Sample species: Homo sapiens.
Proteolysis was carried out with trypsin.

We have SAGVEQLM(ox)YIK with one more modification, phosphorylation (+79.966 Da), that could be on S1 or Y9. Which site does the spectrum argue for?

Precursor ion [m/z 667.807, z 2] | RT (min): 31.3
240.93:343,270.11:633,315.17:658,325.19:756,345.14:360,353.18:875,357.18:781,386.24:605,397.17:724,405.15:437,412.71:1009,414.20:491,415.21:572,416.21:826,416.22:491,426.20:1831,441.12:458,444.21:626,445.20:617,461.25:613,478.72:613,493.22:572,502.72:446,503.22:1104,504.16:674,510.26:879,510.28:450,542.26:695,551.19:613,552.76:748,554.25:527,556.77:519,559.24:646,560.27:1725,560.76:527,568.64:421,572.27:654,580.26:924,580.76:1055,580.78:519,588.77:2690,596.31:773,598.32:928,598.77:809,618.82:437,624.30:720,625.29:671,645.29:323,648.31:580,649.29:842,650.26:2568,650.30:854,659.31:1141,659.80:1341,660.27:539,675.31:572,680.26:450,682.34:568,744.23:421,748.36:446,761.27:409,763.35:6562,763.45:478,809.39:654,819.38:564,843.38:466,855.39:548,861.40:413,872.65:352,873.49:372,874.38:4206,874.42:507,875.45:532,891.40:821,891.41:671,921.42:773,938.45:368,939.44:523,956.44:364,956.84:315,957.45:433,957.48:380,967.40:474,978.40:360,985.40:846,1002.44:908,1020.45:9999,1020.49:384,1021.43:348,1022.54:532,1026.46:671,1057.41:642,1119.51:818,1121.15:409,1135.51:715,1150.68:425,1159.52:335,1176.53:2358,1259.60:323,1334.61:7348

The modification is assigned to Y9: SAGVEQLM(ox)Y(ph)IK. The observation of y_9 2+ at 588.77, y_5 at 763.35 and y_7 at 1020.45 is consistent with Y9 and inconsistent with S1.

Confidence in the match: confident, 99%
Fragment annotation: 315.17 is b_4 | 357.18 is internal-VEQ | 416.21 is a_5 | 426.20 is b_5-H2O | 444.21 is b_5 | 503.22 is y_3 | 504.16 is internal-LM(ox)Y(ph) | 554.25 is b_6-H2O | 556.77 is y_9-CH4SO 2+ | 560.27 is y_8 2+ | 572.27 is b_6 | 580.26 is y_9-NH3 2+ | 588.77 is y_9 2+ | 618.82 is precursor-H3PO4 2+ | 624.30 is y_10 2+ | 650.26 is y_4 | 763.35 is y_5 | 874.38 is y_6-NH3 | 891.40 is y_6 | 956.44 is y_7-CH4SO | 957.45 is y_7-CH4SO 13C | 1002.44 is y_7-H2O | 1020.45 is y_7 | 1057.41 is b_9-H2O | 1119.51 is y_8 | 1159.52 is y_9-NH3 | 1176.53 is y_9 | 1334.61 is precursor